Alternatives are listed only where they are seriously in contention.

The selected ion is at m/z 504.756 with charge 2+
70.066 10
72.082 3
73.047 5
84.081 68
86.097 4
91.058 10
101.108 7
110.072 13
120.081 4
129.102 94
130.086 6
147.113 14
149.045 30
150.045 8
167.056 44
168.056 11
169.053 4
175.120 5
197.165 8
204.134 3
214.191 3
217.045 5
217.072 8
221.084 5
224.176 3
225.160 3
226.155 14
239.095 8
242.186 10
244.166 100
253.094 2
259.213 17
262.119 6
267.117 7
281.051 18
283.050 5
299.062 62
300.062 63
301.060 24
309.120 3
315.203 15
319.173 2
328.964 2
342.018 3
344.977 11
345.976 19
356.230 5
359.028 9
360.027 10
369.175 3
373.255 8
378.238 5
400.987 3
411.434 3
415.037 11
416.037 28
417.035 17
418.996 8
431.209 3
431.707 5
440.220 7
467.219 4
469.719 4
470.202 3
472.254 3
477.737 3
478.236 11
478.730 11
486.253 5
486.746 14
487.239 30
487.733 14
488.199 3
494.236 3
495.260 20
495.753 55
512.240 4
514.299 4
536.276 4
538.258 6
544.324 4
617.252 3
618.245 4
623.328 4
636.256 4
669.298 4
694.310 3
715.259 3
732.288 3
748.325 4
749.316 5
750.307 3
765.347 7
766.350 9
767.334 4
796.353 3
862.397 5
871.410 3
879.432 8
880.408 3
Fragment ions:
- 147.11: y1+ +K
- 244.17: y2+ +P
- 315.20: y3+ +A
- 514.30: y5+ +AQ
- 767.33: y7+ +ND[+23.9581]
- 880.41: y8+ +L
- 242.19: b2+ +KL
- 356.23: b3+ +N
- 694.31: b6+ +D[+23.9581]AQ
- 765.35: b7+ +A
- 862.40: b8+ +P
- 431.71: b8++
- 129.10: y1-H2O+
- 130.09: y1-NH3+
- 226.16: y2-H2O+
- 636.26: y6-NH3+
- 749.32: y7-H2O+
- 750.31: y7-NH3+
- 224.18: b2-H2O+
- 225.16: b2-NH3+
- 748.33: b7-NH3+
- 101.11: a1+
- 214.19: a2+
- 495.75: precursor-H2O++
- 70.07: immonium P
- 84.08: immonium K-NH3
- 86.10: immonium L/I
Rank 1: KLNDAQAPK, carrying an aluminium ion in place of three protons (+23.958 Da) at an undetermined site [90%]
Protein: Immunoglobulin G-binding protein A (spa, P38507)
Protein's organism: Staphylococcus aureus
Measured neutral mass: 1007.497 Da

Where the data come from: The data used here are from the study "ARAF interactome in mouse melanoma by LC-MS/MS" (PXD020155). The sample was taken from Mus musculus. Sample details: strain: NRAS-mutated mouse melanoma cells; material: cultured melanoma cells; medium: HAM F-12 with 10% fetal bovine serum; extract: anti-ARAF immunoprecipitation, on-bead tryptic digest. Enzyme used for proteolysis: trypsin. Spectra were recorded on Q Exactive HF-X using HCD fragmentation.